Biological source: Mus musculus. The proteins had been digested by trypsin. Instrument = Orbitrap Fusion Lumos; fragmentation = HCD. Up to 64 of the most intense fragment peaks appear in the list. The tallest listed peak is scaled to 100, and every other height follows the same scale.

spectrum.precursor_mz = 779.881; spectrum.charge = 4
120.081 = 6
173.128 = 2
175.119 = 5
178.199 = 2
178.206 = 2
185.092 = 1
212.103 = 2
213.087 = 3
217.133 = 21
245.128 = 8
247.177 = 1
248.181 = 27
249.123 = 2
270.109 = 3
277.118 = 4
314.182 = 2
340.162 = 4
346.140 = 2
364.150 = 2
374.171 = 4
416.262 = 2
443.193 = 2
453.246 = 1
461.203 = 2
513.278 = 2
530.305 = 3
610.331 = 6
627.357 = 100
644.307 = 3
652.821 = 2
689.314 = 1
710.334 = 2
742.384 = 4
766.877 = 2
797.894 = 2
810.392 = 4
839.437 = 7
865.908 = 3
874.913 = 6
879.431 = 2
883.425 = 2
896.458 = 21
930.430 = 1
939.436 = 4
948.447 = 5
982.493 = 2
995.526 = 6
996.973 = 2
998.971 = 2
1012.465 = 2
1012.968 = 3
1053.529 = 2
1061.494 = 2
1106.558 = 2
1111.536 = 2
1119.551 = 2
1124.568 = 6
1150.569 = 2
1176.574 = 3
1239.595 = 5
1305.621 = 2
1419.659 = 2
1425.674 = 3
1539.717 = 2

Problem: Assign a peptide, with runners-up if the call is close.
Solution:
#1 [+229.1629]-PFESIDQGHVTHNWDEVGPDPNQLR 99%

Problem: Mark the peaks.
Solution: {"175.119": "y1 +R", "416.262": "y3 +QL", "530.305": "y4 +N", "627.357": "y5 +P", "314.182": "y5 2+", "742.384": "y6 +D", "839.437": "y7 +P", "896.458": "y8 +G", "995.526": "y9 +V", "1124.568": "y10 +E", "1239.595": "y11 +D", "1425.674": "y12 +W", "1539.717": "y13 +N", "996.973": "b15 2+", "1061.494": "b16 2+ +E", "513.278": "y4-NH3", "610.331": "y5-NH3", "879.431": "y8-NH3", "1106.558": "y10-H2O", "930.430": "y16-NH3 2+", "998.971": "y17-NH3 2+", "185.092": "internal PD-CO", "212.103": "internal PN", "213.087": "internal PD", "249.123": "internal FE-CO", "270.109": "internal GPD", "277.118": "internal FE", "340.162": "internal PNQ", "346.140": "internal FES-H2O", "364.150": "internal FES", "453.246": "internal PNQL", "120.081": "F immonium"}